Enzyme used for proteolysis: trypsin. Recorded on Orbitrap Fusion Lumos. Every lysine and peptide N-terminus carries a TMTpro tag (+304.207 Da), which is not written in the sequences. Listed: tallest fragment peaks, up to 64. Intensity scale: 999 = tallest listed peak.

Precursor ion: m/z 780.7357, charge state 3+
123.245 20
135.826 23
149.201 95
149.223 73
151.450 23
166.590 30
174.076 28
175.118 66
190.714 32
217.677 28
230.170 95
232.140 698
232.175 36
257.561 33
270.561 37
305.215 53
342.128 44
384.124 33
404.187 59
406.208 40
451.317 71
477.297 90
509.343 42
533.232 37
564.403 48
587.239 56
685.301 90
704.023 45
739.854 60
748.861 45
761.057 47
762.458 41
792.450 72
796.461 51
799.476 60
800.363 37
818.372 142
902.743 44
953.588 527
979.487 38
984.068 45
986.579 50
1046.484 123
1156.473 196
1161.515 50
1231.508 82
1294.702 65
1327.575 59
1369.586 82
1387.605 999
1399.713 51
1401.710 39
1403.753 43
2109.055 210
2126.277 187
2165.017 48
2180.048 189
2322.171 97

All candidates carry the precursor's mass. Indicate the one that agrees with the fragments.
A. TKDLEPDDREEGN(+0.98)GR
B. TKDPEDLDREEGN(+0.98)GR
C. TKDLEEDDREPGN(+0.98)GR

Answer: B
In terms of matched b and y ions, the counts are 9 for A, 12 for B and 7 for C.

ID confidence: firm, 99%
Peak annotations:
* 175.12 = y1
* 232.14 = y2
* 305.22 = tag ion
* 342.13 = int. DPE
* 404.19 = y4
* 477.30 = b3^2+
* 533.23 = y5
* 685.30 = y12-H2O^2+
* 800.36 = y7-H2O
* 818.37 = y7
* 953.59 = b3
* 1046.48 = y9
* 1161.52 = y10
* 1294.70 = b6
* 1369.59 = y12-H2O
* 1387.61 = y12
* 2109.06 = b13